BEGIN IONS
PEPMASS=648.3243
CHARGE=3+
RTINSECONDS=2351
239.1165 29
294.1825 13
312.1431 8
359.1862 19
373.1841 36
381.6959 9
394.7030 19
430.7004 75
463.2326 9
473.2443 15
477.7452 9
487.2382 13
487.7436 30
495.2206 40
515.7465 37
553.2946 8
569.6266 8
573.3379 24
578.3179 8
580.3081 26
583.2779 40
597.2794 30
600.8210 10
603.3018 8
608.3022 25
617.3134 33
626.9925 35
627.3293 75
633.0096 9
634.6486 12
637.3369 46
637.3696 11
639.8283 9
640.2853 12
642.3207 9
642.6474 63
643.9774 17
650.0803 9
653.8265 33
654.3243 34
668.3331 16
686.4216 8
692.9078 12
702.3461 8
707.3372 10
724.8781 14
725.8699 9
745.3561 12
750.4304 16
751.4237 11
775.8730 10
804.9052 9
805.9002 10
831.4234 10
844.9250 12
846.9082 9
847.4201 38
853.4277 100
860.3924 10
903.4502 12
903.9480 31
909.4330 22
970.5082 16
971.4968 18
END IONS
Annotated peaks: y2 294.1825; b6++ 373.1841; b7++ 430.7004; b8++ 487.2382; b4 495.2206; b9++ 515.7465; y5-CH4SO 573.3379; a5 580.3081; b10++ 597.2794; b5 608.3022; precursor-CH4SO+++ 626.9925; precursor-CH4SO+++ isotope 627.3293; y5 637.3369; precursor-H2O+++ 642.3207; precursor-NH3+++ 642.6474; b11++ 653.8265; b11++ isotope 654.3243; y11++ 668.3331; y6-CH4SO 686.4216; b12++ 702.3461; y12++ 724.8781; b6 745.3561; y6 750.4304; b13++ 775.8730; y14++ 846.9082; b7 860.3924; y15++ 903.4502; y8 970.5082
Best match: HIEDLHDLGYIPM[Oxidation]VFK
Estimated probability: 99%
Alternative assignments: none in contention
Formula: C90H135N21O25S | Monoisotopic mass: 1941.9659 Da | Precursor error: -7.6 ppm | Intensity explained: 54% | Backbone bonds with an ion: 13 of 15 | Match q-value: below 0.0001 | Neutral mass: 1941.951 Da | Residues the ladder does not order: E3-D4, F15-K16

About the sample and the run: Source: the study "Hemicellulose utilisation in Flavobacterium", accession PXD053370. Derived from Flavobacterium sp. F52. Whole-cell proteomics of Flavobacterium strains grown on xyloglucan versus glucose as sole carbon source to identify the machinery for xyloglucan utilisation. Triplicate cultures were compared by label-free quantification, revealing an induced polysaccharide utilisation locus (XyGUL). Conditions of this sample: strain: DSM2064 (UW101); material: whole cells; medium: minimal A medium with glucose. Protease: trypsin. What were the spectra measured on? Orbitrap Fusion.